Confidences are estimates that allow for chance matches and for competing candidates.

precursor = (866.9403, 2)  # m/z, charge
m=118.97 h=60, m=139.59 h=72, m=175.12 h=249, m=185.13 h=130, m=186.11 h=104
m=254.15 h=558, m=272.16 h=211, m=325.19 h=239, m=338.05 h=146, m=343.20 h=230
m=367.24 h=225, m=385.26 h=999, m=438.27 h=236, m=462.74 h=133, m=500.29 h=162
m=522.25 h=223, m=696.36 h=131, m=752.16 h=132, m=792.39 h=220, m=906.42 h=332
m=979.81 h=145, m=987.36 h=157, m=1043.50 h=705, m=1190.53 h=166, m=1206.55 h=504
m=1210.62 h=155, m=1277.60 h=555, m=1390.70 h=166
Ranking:
1. ASLALAYHNYEDLPR, 98%
Mods: none
Theoretical neutral mass: 1731.8580 Da
Mass error: +4.6 ppm
Bond coverage: 9 of 14
Species: Homo sapiens
Stretches of unproven order: A1-L3, H8-N9, Y10-E11, L13-P14
Peaks accounted for:
y3	385.26
y8	1043.50
b3-H2O	254.15
y10	1277.60
y9	1206.55
y1	175.12
b4-H2O	325.19
b5-H2O	438.27
b4	343.20
y8^2	522.25
y6	792.39
b3	272.16
y11	1390.70
y4	500.29
int(LA)	185.13

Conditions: Taxon: Homo sapiens. These are HCD spectra.